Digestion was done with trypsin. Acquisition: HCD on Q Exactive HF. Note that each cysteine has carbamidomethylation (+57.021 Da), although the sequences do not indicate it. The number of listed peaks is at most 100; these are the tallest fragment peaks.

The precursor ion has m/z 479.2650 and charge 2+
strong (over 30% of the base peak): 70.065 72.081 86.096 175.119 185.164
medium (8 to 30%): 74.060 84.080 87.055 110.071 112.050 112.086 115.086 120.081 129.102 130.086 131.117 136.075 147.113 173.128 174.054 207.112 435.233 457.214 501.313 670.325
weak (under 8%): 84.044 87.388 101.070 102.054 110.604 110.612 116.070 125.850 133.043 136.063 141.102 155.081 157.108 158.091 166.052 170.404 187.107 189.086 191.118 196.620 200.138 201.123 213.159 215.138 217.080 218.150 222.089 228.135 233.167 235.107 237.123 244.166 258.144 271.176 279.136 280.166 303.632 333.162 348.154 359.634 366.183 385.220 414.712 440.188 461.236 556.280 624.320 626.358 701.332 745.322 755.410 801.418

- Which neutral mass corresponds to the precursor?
  Subtract 1.00728 from the m/z and multiply the result by 2: 956.515 Da.

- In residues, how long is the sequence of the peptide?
  Residue count: 9.

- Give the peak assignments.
  86.096 [imm L/I]; 175.119 [y1]; 72.081 [imm V]; 457.214 [b5]; 501.313 [y4]; 670.325 [b7]; 87.055 [imm N]; 112.086 [imm R-NH3]; 440.188 [b5-NH3]; 158.091 [y1-NH3]; 157.108 [y1-H2O]; 271.176 [y2-NH3]; 801.418 [y8]; 385.220 [y3-NH3]; 556.280 [b6]

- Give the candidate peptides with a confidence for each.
  1. RGGADVNIR	secure, 99%

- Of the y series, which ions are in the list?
  y1, y4 and y8.

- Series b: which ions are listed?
  b5, b6 and b7.

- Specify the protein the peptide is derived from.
  U1 small nuclear ribonucleoprotein 70 kDa (SNRNP70, P08621, Homo sapiens), residues 201 to 209.

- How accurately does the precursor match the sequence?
  +0.3 ppm, based on a calculated m/z of 479.2649.